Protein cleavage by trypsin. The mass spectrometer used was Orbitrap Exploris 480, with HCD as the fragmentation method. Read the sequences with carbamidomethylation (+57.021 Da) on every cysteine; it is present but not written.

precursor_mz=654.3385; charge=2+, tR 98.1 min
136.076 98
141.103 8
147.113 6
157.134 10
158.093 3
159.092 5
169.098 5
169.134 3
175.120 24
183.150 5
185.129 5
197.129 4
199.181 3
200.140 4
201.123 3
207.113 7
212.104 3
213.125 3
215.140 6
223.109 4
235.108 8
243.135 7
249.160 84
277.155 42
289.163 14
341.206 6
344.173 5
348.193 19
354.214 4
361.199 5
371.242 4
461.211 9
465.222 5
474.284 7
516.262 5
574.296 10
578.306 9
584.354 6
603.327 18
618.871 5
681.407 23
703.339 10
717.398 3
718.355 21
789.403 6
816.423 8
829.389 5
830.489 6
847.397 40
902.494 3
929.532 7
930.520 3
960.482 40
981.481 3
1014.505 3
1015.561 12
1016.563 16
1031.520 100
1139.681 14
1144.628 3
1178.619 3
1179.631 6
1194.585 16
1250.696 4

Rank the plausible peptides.
LYALEDELWR
Reliability: 99%

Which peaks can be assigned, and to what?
[(136.08, "imm(Y)"), (157.13, "int. AL-CO"), (158.09, "y1-NH3"), (159.09, "imm(W)"), (175.12, "y1"), (185.13, "int. AL"), (207.11, "int. YA-CO"), (215.14, "int. LE-CO"), (235.11, "int. YA"), (243.14, "int. LE"), (249.16, "a2"), (277.16, "b2"), (344.17, "y2-NH3"), (348.19, "b3"), (361.20, "y2"), (474.28, "y3"), (516.26, "y8 2+"), (603.33, "y4"), (718.36, "y5"), (829.39, "y6-H2O"), (847.40, "y6"), (960.48, "y7"), (1031.52, "y8"), (1194.59, "y9")]
Probably co-isolated: VRPISLSFDYVPGGVPVR, charge 3, m/z 653.37; its peaks: y3 371.24, y6 584.35, y7 681.41, b9 1015.56, b10 1178.62